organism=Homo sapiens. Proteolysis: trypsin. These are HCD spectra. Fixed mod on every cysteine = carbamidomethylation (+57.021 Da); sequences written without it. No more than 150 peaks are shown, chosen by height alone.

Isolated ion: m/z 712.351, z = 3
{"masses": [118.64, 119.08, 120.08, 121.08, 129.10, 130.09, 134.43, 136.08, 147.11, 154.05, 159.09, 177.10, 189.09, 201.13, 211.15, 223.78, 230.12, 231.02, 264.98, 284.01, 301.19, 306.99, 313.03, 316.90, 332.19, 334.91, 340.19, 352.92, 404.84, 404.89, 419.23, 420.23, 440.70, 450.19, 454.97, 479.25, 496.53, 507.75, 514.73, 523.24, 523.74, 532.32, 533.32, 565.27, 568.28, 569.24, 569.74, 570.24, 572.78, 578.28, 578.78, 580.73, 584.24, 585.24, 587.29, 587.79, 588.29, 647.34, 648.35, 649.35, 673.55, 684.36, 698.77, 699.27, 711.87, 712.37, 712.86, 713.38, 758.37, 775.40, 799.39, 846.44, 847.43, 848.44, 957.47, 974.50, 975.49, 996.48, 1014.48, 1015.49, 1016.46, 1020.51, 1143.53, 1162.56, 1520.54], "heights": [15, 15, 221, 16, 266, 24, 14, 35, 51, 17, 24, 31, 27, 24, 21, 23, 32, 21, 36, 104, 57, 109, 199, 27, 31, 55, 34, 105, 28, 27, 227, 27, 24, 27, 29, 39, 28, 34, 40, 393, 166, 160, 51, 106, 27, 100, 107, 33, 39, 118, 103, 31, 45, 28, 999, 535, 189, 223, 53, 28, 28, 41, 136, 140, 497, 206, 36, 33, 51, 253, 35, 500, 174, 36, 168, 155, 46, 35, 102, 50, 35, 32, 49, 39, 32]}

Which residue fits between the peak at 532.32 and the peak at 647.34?
A gap of 115.02 fits aspartate (D), residue mass 115.03.

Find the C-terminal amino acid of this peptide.
K, lysine.

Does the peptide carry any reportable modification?
Yes, the peptide is modified: deamidation on N7.

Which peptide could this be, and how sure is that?
SEKPLEN[Deamidated]GTGFQAQDISGQK
Match probability: 99%

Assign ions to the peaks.
  120.08 imm F
  121.08 imm F+i
  129.10 y1-H2O
  130.09 y1-NH3
  147.11 y1
  189.09 a2
  332.19 y3
  340.19 internal-PLE
  419.23 y4
  420.23 y4+i
  507.75 b10^2
  532.32 y5
  533.32 y5+i
  647.34 y6
  648.35 y6+i
  649.35 y6+2i
  684.36 b6
  758.37 y7-NH3
  775.40 y7
  799.39 b7
  846.44 y8
  957.47 b9
  974.50 y9
  996.48 b10-H2O
  1014.48 b10
  1015.49 b10+i
  1143.53 b11-H2O